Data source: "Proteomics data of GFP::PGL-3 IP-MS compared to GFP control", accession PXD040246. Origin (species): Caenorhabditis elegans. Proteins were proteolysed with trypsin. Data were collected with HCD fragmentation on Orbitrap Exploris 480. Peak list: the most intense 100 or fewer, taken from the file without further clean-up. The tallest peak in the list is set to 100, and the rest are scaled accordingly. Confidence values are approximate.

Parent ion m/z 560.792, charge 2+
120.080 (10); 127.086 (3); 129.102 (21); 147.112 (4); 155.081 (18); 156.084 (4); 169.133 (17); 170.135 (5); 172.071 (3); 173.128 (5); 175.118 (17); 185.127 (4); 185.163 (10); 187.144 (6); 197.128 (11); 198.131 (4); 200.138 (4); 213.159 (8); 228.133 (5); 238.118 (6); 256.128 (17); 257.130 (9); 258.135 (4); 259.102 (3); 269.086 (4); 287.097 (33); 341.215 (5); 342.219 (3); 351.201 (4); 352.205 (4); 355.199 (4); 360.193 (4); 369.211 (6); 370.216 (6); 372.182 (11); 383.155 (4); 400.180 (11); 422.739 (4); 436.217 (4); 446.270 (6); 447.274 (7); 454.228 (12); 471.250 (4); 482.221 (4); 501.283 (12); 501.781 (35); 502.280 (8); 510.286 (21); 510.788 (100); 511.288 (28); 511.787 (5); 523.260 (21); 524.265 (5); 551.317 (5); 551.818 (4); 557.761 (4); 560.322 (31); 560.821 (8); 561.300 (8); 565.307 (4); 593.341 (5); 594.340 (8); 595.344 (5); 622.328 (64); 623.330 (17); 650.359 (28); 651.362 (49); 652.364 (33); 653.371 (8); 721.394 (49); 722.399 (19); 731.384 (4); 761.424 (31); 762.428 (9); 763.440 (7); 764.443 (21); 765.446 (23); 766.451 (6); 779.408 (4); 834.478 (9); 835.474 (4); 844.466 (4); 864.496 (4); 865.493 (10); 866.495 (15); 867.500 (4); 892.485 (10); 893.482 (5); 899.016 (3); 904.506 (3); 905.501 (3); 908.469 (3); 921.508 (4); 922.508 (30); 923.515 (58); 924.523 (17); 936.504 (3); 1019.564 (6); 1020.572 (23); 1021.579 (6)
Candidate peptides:
- NGN(+0.98)LVVFNSR (confidence 80%)
- N(+0.98)GNLVVFNSR (confidence 20%)
Organism: Caenorhabditis elegans
Measured neutral mass: 1119.569 Da
Peak labels, assuming the first:
  120.080 F immonium
  172.071 b2
  175.118 y1
  259.102 a3
  269.086 b3-H2O
  287.097 b3
  383.155 b4-NH3
  400.180 b4
  482.221 b5-NH3
  523.260 y4
  524.265 y4 13C
  622.328 y5
  623.330 y5 13C
  721.394 y6
  722.399 y6 13C
  834.478 y7
  835.474 y7 13C